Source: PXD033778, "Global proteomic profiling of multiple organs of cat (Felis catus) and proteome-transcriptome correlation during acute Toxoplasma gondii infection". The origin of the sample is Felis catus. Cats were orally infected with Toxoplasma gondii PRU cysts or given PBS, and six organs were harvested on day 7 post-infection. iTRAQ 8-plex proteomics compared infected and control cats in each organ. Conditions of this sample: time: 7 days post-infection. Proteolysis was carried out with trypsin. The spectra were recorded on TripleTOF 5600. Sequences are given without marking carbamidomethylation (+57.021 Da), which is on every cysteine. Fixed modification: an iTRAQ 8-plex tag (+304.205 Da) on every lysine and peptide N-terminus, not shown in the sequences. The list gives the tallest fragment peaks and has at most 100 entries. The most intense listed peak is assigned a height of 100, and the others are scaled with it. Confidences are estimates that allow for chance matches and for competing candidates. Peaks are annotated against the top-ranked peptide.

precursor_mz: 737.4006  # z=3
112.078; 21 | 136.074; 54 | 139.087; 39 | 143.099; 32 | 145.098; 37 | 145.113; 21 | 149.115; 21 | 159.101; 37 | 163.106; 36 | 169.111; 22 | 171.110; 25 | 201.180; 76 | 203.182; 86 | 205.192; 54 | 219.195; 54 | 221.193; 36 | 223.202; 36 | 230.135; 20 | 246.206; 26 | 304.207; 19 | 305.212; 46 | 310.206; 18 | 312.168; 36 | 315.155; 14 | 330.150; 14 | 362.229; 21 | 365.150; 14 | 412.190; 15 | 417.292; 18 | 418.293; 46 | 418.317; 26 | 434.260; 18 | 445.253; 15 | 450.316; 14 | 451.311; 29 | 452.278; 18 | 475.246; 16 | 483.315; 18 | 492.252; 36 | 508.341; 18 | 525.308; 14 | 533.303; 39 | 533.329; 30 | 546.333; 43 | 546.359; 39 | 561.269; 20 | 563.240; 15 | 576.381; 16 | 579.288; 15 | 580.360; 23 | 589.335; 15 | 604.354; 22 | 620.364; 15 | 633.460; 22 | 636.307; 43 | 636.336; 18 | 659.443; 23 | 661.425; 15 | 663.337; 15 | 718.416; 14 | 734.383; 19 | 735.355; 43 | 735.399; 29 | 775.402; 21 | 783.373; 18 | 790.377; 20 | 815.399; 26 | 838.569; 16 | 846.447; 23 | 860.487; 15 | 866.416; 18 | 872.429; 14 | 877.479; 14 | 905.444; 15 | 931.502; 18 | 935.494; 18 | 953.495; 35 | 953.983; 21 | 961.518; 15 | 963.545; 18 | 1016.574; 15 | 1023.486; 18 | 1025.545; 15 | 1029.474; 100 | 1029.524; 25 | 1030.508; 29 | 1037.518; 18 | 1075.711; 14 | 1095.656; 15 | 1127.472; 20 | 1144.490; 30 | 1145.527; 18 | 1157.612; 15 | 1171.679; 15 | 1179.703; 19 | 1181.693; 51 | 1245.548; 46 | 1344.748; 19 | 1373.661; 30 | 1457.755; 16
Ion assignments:
- y4, 492.25
- y5, 579.29
- y6, 636.31
- y8, 866.42
- y9, 1029.47
- y10, 1144.49
- y11, 1245.55
- b1, 418.29
- b2, 533.33
- b3++, 483.32
- b5, 1181.69
- b6, 1344.75
- y3-NH3, 312.17
- y5-H2O, 561.27
- y10-NH3, 1127.47
- b7-H2O, 1457.76
- imm. Y, 136.07
- intact tag, 305.21
Candidate: IDKTDYMVGSYGPR
Conf.: 90%
PTMs: only the fixed ones
Chemical formula: C84[13C]14H156N24[15N]2O29S
Monoisotopic mass: 2209.1663 Da
Intensity explained: 25%
Bond coverage: 9 of 13
Measured neutral mass: 2209.180 Da
Residues the ladder does not order: M7-V8, Y11-R14